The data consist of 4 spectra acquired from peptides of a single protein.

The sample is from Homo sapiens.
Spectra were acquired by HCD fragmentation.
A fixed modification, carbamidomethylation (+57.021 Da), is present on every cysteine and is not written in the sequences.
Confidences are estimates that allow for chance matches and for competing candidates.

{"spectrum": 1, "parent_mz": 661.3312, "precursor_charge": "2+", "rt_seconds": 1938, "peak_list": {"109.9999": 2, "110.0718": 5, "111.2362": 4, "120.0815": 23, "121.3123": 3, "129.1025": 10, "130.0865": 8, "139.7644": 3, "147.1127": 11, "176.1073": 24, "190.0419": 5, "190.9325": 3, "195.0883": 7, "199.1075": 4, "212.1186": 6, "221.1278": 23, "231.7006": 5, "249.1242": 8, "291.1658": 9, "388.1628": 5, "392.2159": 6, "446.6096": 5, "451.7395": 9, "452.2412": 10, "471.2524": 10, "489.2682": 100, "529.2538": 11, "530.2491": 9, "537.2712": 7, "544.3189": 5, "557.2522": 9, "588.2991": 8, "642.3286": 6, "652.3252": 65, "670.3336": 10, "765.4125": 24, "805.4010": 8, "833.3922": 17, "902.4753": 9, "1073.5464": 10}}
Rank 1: FTNGHLYPTGSK (99%)
Fragment assignments: 110.0718 imm(H); 120.0815 imm(F); 129.1025 y(1)-H2O; 130.0865 y(1)-NH3; 147.1127 y(1); 195.0883 int GH; 199.1075 int PT; 221.1278 a(2); 249.1242 b(2); 291.1658 y(3); 392.2159 y(4); 451.7395 y(8)^2; 471.2524 y(5)-H2O; 489.2682 y(5); 529.2538 a(5); 537.2712 y(10)^2; 557.2522 b(5); 652.3252 y(6); 670.3336 b(6); 765.4125 y(7); 805.4010 a(7); 833.3922 b(7); 902.4753 y(8); 1073.5464 y(10)

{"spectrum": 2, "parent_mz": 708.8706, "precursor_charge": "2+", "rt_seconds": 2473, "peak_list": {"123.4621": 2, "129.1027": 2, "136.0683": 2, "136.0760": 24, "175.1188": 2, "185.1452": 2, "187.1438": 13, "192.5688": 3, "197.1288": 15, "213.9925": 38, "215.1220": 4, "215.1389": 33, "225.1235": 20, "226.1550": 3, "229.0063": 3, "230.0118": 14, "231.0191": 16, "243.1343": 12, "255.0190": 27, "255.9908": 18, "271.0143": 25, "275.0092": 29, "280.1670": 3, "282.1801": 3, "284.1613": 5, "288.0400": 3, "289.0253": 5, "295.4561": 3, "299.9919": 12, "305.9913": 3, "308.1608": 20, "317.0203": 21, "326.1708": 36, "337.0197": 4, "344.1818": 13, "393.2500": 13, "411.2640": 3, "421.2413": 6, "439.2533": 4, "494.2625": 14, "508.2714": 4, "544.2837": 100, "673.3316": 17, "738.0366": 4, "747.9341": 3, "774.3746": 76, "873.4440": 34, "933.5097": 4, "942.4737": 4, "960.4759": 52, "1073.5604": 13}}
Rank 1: ELTLSVTEPSQGR (99%)
Fragment assignments: 175.1188 y(1); 215.1389 a(2); 225.1235 b(2)-H2O; 243.1343 b(2); 326.1708 b(3)-H2O; 344.1818 b(3); 439.2533 b(4)-H2O; 544.2837 y(5); 673.3316 y(6); 774.3746 y(7); 960.4759 y(9); 1073.5604 y(10)

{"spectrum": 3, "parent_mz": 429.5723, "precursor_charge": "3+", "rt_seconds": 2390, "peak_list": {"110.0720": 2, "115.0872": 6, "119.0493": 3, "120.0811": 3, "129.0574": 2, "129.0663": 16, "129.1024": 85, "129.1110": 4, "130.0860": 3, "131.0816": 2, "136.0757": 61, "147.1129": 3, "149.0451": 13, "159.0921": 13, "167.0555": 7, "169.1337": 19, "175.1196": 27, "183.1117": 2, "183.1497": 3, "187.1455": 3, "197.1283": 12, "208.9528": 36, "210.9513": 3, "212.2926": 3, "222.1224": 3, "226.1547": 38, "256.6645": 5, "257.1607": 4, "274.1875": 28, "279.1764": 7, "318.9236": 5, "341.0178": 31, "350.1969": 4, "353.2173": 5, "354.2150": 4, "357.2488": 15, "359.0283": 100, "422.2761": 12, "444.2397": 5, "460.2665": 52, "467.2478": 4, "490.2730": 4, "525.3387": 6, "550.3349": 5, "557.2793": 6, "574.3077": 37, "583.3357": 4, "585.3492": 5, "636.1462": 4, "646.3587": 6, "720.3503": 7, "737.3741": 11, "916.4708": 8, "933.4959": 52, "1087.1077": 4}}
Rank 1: GAPKPVYNWVR (99%)
Fragment assignments: 129.0663 b(2); 136.0757 imm(Y); 159.0921 imm(W); 169.1337 int PV-CO; 175.1196 y(1); 197.1283 int PV; 222.1224 y(3)-NH3^2; 226.1547 int PK; 257.1607 y(2)-NH3; 274.1875 y(2); 354.2150 b(4); 422.2761 int PKPV; 460.2665 y(3); 467.2478 y(7)^2; 550.3349 b(6); 557.2793 y(4)-NH3; 574.3077 y(4); 720.3503 y(5)-NH3; 737.3741 y(5); 916.4708 y(7)-NH3; 933.4959 y(7)

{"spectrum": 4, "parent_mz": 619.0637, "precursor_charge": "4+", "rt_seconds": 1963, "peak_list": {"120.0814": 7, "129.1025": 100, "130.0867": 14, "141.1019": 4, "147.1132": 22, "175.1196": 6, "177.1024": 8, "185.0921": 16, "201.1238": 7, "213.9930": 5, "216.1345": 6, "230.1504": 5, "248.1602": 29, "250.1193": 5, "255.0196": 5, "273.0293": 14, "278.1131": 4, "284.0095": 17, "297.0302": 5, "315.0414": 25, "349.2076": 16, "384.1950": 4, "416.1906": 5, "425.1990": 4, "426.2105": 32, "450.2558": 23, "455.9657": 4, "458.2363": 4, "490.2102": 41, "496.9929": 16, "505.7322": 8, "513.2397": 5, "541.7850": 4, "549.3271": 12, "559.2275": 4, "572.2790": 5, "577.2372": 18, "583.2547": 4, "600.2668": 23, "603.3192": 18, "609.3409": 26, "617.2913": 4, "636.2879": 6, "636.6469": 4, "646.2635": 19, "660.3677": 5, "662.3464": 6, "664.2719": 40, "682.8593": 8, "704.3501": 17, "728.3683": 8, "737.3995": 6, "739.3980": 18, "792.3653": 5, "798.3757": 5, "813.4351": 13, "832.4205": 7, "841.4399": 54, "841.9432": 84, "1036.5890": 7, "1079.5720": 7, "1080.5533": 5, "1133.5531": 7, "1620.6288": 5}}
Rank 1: M(+15.99)RADSSKGFLERPSSASTVTTTK (99%)
Fragment assignments: 120.0814 imm(F); 129.1025 y(1)-H2O; 130.0867 y(1)-NH3; 147.1132 y(1); 230.1504 y(2)-H2O; 248.1602 y(2); 349.2076 y(3); 416.1906 b(8)-H2O^2; 425.1990 b(8)^2; 426.2105 b(4)-CH4SO; 450.2558 y(4); 490.2102 b(4); 513.2397 b(5)-CH4SO; 549.3271 y(5); 559.2275 b(5)-H2O; 577.2372 b(5); 646.2635 b(6)-H2O; 664.2719 b(6); 682.8593 y(13)^2; 728.3683 b(7)-CH4SO; 737.3995 y(7); 739.3980 y(14)^2; 792.3653 b(7); 841.4399 y(16)^2; 841.9432 y(16)^2 13C; 1079.5720 y(11)

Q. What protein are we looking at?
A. V-set and immunoglobulin domain-containing protein 2 (VSIG2, Q96IQ7).

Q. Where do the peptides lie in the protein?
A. FTNGHLYPTGSK (77-88), GAPKPVYNWVR (171-181), ELTLSVTEPSQGR (229-241), MRADSSKGFLERPSSASTVTTTK (298-320).

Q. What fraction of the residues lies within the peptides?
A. 18%, that is 59 of 327 residues.